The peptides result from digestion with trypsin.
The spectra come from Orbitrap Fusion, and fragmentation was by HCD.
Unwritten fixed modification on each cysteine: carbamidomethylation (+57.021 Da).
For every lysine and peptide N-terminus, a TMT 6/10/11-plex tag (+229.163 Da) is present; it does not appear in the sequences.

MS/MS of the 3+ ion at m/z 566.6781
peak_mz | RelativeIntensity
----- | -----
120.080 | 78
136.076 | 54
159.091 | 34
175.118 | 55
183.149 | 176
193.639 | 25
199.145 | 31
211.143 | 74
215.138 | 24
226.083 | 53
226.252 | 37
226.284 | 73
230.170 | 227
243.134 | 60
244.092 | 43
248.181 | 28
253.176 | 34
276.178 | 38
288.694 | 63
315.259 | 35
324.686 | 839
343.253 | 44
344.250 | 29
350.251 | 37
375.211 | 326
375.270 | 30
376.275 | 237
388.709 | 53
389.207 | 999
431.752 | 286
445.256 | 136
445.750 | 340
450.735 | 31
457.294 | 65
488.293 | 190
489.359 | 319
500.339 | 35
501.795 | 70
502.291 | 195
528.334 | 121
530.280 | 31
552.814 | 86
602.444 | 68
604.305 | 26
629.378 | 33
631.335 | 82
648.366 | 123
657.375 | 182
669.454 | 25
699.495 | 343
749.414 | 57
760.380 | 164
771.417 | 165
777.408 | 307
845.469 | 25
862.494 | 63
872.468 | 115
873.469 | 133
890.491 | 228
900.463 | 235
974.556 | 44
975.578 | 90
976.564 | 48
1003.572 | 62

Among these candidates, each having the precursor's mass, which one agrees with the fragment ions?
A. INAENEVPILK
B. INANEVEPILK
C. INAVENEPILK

INAENEVPILK, choice A. b and y ions with a match: 11 for A, 9 for B and 8 for C.

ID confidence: 0.99
Assignments: 230.170 intact tag | 315.259 a(1) | 343.253 b(1) | 350.251 y(4)++ | 376.275 y(1) | 457.294 b(2) | 489.359 y(2) | 500.339 a(3) | 528.334 b(3) | 602.444 y(3) | 629.378 a(4) | 657.375 b(4) | 699.495 y(4) | 771.417 b(5) | 872.468 a(6) | 900.463 b(6)